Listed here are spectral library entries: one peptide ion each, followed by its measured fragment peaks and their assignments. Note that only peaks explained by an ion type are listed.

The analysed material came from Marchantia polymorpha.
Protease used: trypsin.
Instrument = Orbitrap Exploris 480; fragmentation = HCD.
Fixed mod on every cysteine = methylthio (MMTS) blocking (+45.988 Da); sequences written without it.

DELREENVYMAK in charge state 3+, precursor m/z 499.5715
129.102; 0.544 <y1-18>
130.086; 0.391 <y1-17>
136.075; 0.903 <imm Y>
147.113; 0.734 <y1>
175.090; 0.049 <int MA-28>
200.139; 0.153 <y2-18>
201.123; 0.110 <y2-17>
203.085; 0.043 <int MA>
217.082; 1.000 <a2>
218.150; 0.847 <y2>
235.144; 0.042 <int VY-28>
245.076; 0.434 <b2>
256.630; 0.044 <y4^2>
263.138; 0.058 <int VY>
267.116; 0.211 <int YM-28>
295.110; 0.169 <int YM>
349.190; 0.531 <y3>
366.148; 0.060 <int YMA>
399.234; 0.046 <int ELR>
512.253; 0.741 <y4>
528.277; 0.102 <int ELRE>
561.767; 0.059 <y9-17^2>
570.279; 0.088 <y9^2>
611.322; 0.126 <y5>
615.308; 0.060 <a5>
618.309; 0.185 <y10-17^2>
626.820; 0.394 <y10^2>
643.306; 0.131 <b5>
725.361; 0.087 <y6>
744.352; 0.085 <a6>
754.337; 0.060 <b6-18>
772.346; 0.323 <b6>
858.393; 0.097 <a7>
868.378; 0.057 <b7-18>
869.365; 0.063 <b7-17>
886.388; 0.648 <b7>
957.463; 0.087 <a8>
985.456; 0.083 <b8>
Confidence: very strong

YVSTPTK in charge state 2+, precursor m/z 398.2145
129.102; 0.145 <y1-18>
136.075; 1.000 <imm Y>
147.113; 0.107 <y1>
235.144; 0.542 <a2>
248.159; 0.055 <y2>
263.139; 0.054 <b2>
327.201; 0.062 <y3-18>
345.212; 0.563 <y3>
446.260; 0.043 <y4>
515.281; 0.063 <y5-18>
533.292; 0.199 <y5>
632.360; 0.129 <y6>
Confidence: very strong

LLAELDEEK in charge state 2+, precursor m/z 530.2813
129.102; 0.343 <y1-18>
130.086; 0.288 <y1-17>
147.112; 0.542 <y1>
199.180; 1.000 <a2>
227.175; 0.342 <b2>
258.144; 0.103 <y2-18>
276.155; 0.126 <y2>
314.170; 0.081 <int LAE>
358.159; 0.066 <int ELD>
374.119; 0.041 <int DEE>
387.187; 0.122 <y3-18>
405.197; 0.103 <y3>
429.197; 0.055 <int AELD>
487.200; 0.052 <int ELDE>
520.224; 0.186 <y4>
633.308; 0.264 <y5>
744.338; 0.056 <y6-18>
762.349; 0.219 <y6>
833.387; 0.952 <y7>
946.471; 0.218 <y8>
Confidence: very strong

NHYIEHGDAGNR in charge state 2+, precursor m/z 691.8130
136.076; 0.023 <imm Y>
175.119; 0.076 <y1>
224.114; 0.134 <a2>
235.082; 0.552 <b2-17>
252.109; 1.000 <b2>
273.135; 0.036 <int HY-28>
301.129; 0.079 <int HY>
363.668; 0.050 <y7^2>
397.163; 0.056 <b3-18>
398.145; 0.157 <b3-17>
415.172; 0.474 <b3>
417.220; 0.500 <y4>
484.729; 0.023 <y9^2>
511.229; 0.049 <b4-17>
515.217; 0.026 <y5-17>
528.256; 0.066 <b4>
532.245; 0.027 <y5>
566.260; 0.089 <y10^2>
589.268; 0.248 <y6>
634.790; 0.119 <y11^2>
657.296; 0.072 <b5>
683.300; 0.129 <precursor-17^2>
709.301; 0.045 <y7-17>
726.327; 0.377 <y7>
837.361; 0.059 <y8-18>
855.370; 0.443 <y8>
950.439; 0.023 <y9-18>
966.408; 0.031 <b8>
968.453; 0.569 <y9>
1114.496; 0.061 <y10-17>
1131.517; 0.708 <y10>
Confidence: very strong